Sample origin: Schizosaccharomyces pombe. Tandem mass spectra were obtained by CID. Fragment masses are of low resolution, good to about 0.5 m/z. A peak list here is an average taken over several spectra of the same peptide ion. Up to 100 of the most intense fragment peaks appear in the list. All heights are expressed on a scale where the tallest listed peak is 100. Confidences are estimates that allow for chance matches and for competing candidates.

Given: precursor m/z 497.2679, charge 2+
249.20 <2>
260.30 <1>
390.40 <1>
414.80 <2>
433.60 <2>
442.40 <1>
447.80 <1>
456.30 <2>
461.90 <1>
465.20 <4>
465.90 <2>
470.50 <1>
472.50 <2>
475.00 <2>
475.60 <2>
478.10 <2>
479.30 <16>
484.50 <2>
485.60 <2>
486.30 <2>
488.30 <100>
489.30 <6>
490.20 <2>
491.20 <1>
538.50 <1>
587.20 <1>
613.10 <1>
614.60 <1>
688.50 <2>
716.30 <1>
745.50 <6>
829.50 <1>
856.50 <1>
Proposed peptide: M(+15.99)TGTDLVLK
How sure: 0.99
Mods: oxidation on M1 | Monoisotopic mass: 992.5212 Da | Organism: Schizosaccharomyces pombe | Stretches of unproven order: M1-T2, G3-D5, L6-K9
Identified fragments:
- 472.50: y4
- 488.30: precursor-H2O^2+
- 745.50: y7